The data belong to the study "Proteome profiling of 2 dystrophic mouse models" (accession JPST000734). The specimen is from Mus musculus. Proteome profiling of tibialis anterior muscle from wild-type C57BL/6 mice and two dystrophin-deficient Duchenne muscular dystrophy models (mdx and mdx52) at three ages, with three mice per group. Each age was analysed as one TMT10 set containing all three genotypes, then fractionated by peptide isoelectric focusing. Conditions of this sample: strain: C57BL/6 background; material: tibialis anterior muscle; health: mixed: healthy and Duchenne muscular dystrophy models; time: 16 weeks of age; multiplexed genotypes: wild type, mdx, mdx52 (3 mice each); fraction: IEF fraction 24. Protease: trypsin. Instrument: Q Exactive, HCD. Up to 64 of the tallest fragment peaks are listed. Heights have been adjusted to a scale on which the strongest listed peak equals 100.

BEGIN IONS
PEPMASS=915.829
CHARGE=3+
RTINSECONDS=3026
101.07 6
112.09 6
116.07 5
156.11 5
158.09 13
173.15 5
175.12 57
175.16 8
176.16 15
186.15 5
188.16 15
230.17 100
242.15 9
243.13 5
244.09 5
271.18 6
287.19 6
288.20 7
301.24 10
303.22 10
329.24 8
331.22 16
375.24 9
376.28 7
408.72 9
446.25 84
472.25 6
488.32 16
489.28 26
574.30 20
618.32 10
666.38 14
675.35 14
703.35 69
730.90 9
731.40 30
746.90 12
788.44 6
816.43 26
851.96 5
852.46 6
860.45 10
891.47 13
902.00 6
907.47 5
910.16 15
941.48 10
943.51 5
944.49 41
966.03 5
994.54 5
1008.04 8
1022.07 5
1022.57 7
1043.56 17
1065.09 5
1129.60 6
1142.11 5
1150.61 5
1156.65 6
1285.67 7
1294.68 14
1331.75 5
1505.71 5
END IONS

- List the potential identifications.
  [+229.1629]-TDQEIQVLEENK[+229.1629]ELENSLR (confidence 99%)

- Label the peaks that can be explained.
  [(175.12, "y1"), (288.20, "y2"), (375.24, "y3"), (489.28, "y4"), (618.32, "y5"), (731.40, "y6"), (860.45, "y7"), (1331.75, "y9"), (666.38, "y9^2"), (730.90, "y10^2"), (851.96, "y12^2"), (1022.07, "y15^2"), (1150.61, "y17^2"), (331.22, "b1"), (446.25, "b2"), (574.30, "b3"), (703.35, "b4"), (816.43, "b5"), (944.49, "b6"), (1043.56, "b7"), (1156.65, "b8"), (943.51, "b12^2"), (1008.04, "b13^2"), (158.09, "y1-17"), (271.18, "y2-17"), (472.25, "y4-17"), (1142.11, "y17-17^2"), (303.22, "a1"), (675.35, "a4"), (788.44, "a5"), (910.16, "precursor-17^3"), (242.15, "internal IQ"), (243.13, "internal EI"), (244.09, "internal DQ"), (101.07, "immonium Q"), (112.09, "immonium R-17"), (230.17, "tag ion"), (852.46, "y12^2 M+1"), (1022.57, "y15^2 M+1")]

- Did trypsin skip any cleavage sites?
  The sequence shows 1: after K12.

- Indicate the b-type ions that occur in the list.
  b1, b2, b3, b4, b5, b6, b7, b8, b12 and b13.

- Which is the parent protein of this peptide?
  Prolyl endopeptidase FAP (Fap, P97321), residues 481 to 499.

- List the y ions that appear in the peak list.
  y1, y2, y3, y4, y5, y6, y7, y9, y10, y12, y15 and y17.